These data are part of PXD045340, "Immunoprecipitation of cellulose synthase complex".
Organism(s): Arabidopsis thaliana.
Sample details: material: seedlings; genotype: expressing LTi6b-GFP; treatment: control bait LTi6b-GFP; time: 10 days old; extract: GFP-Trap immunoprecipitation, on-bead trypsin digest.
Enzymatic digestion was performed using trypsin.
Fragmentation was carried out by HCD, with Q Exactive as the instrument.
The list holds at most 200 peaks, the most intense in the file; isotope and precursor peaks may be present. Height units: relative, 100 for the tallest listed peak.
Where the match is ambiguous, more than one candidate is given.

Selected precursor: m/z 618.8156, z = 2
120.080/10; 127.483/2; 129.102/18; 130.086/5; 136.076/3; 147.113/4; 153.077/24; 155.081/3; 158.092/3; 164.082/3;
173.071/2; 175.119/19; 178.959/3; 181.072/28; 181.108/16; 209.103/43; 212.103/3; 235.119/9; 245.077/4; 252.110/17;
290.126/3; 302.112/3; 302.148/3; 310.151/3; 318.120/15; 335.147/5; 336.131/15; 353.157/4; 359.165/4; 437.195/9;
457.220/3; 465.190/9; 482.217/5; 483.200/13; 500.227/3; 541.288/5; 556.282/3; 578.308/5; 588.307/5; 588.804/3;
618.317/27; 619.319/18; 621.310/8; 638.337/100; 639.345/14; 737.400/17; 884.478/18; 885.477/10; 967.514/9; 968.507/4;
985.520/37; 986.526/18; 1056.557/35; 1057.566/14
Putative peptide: (+43.01)-HATFVPHTAGR
P(correct): 85%
Modified residues: carbamylation on the N-terminus
Monoisotopic mass: 1235.6160 Da
Bond coverage: 7 of 10
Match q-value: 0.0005
Neutral mass: 1235.617 Da
Order not shown by the fragments: H7-G10
Identified fragments: y6 at 638.337, y9 at 985.520, y10 at 1056.557, b1 at 181.072, a1 at 153.077, y1 at 175.119, y9 13C at 986.526, y8 at 884.478, y7 at 737.400, b2 at 252.110, y6 13C at 639.345, y10 13C at 1057.566, imm(F) at 120.080, y8 13C at 885.477, y9-18 at 967.514, internal-PH at 235.119, y6-17 at 621.310, y5 at 541.288, b4-18 at 482.217, b3-18 at 335.147, b3 at 353.157, b4 at 500.227, internal-HTA at 310.151, y1-17 at 158.092